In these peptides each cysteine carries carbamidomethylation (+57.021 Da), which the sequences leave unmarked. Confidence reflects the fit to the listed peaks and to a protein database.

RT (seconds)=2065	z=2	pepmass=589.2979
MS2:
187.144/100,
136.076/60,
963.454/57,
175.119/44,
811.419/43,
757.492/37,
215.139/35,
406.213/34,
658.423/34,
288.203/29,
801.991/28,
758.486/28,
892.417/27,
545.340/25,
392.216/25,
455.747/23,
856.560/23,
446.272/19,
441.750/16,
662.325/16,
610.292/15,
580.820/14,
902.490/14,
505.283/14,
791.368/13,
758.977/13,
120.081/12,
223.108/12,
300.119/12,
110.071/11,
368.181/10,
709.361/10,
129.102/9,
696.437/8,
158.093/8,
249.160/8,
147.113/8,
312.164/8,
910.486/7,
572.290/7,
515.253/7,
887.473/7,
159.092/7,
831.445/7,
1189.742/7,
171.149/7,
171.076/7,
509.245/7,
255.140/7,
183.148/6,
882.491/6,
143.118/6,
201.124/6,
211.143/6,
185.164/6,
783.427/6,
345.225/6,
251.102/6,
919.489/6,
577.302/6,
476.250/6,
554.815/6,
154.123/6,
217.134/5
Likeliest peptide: TLATEMQDLR
Match probability: 99%
Mods: none; Theoretical neutral mass: 1176.5809 Da; Explained intensity: 31%; Cleavages seen: 6 of 9; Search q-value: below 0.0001; Observed mass: 1176.581 Da; Order not fixed by the main ion series: T1-L2, M6-D8
Fragment annotation: y1-NH3 = 158.09, y1 = 175.12, a2 = 187.14, b2 = 215.14, y2 = 288.20, y5 = 662.33, y6 = 791.37, y7 = 892.42, y8 = 963.45
Probably co-isolated: YSGLRPHVVVLVATVR/3 at m/z 589.35, with b2 = 251.10, y4 = 446.27, y5 = 545.34, y6 = 658.42, y7 = 757.49, b7 = 811.42, y8 = 856.56, b8 = 910.49, y11 = 1189.74

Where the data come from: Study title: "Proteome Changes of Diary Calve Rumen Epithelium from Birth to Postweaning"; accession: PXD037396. organism=Bos taurus. Protease: trypsin. Note that the data were acquired on Q Exactive HF with HCD fragmentation.